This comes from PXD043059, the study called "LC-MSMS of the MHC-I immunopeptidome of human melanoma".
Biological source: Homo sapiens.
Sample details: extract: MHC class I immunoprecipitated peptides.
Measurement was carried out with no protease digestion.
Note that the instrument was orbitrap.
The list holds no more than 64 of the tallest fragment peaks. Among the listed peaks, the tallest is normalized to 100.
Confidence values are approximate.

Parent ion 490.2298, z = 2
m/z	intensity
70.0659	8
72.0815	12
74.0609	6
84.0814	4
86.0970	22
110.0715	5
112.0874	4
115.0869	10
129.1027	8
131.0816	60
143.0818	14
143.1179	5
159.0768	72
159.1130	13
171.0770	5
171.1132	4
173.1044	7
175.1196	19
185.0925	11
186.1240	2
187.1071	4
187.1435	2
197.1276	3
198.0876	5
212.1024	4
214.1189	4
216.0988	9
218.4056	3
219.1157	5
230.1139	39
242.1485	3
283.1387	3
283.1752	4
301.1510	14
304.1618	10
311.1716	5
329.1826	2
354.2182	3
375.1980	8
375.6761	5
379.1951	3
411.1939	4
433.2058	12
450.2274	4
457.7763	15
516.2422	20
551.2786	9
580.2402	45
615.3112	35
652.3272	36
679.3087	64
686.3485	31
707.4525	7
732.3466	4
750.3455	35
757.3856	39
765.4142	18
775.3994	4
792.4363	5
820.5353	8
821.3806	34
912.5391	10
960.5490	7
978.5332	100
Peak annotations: 72.0815 (imm V), 112.0874 (imm R-NH3), 115.0869 (int AA-CO), 131.0816 (a2), 143.0818 (int AA), 143.1179 (int AV-CO), 159.0768 (b2), 171.1132 (int AV), 175.1196 (y1), 212.1024 (b3-H2O), 214.1189 (int AAA), 230.1139 (b3), 242.1485 (int AAV), 283.1387 (b4-H2O), 301.1510 (b4), 304.1618 (y2), 375.6761 (y6++), 379.1951 (y7-CH4SO++), 411.1939 (y7++), 433.2058 (y3), 516.2422 (y4-CH4SO), 580.2402 (y4), 615.3112 (y5-CH4SO), 679.3087 (y5), 686.3485 (y6-CH4SO), 750.3455 (y6), 757.3856 (y7-CH4SO), 821.3806 (y7)
First choice: SAAAVM[Oxidation]EER [0.99]
Elemental formula: C38H66N12O16S
Monoisotopic mass: 978.4440 Da
Error: +1.0 ppm
Protein: Centrosomal protein of 170 kDa (CEP170, Q5SW79)
Protein positions: 552-560
Neutral mass: 978.445 Da